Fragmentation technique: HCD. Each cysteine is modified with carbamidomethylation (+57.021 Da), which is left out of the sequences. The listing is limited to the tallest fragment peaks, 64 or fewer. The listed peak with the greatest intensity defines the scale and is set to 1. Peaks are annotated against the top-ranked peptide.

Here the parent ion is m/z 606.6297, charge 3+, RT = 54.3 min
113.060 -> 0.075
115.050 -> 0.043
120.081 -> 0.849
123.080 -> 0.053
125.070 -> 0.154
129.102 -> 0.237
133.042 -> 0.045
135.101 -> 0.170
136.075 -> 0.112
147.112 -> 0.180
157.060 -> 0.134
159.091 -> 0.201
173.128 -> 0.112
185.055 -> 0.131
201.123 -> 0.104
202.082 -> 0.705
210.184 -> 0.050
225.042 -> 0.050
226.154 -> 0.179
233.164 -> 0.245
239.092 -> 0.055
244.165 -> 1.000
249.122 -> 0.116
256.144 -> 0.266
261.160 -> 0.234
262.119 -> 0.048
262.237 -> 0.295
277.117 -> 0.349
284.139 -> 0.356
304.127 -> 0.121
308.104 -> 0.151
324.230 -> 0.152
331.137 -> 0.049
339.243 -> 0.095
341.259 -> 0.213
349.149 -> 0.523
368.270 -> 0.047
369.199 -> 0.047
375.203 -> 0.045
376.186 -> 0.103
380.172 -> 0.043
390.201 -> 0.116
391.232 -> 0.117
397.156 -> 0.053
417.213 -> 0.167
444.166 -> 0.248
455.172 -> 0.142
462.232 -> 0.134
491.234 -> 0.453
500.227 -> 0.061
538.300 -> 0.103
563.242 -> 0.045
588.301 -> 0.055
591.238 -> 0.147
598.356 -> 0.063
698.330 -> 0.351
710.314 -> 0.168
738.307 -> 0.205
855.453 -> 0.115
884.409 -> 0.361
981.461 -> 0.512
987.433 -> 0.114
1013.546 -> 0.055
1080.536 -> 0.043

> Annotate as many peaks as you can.
147.112 (y1 +K), 244.165 (y2 +P), 391.232 (y3 +F), 538.300 (y4 +F), 698.330 (y5 +C), 884.409 (y6 +W), 981.461 (y7 +P), 491.234 (y7++), 1080.536 (y8 +V), 202.082 (b2 +SN), 349.149 (b3 +F), 462.232 (b4 +I), 129.102 (y1-H2O), 226.154 (y2-H2O), 185.055 (b2-NH3), 331.137 (b3-H2O), 233.164 (internal FI-CO), 249.122 (internal FE-CO), 256.144 (internal PW-CO), 261.160 (internal FI), 262.119 (internal NF), 277.117 (internal FE), 284.139 (internal PW), 308.104 (internal CF), 375.203 (internal NFI), 376.186 (internal FEV), 390.201 (internal IFE), 444.166 (internal PWC), 455.172 (internal CFF), 591.238 (internal PWCF), 738.307 (internal PWCFF), 120.081 (F immonium), 133.042 (C(cam) immonium), 159.091 (W immonium)

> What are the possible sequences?
SNFIFEVPWCFFPK
Estimated confidence: 99%
Competing matches: nothing close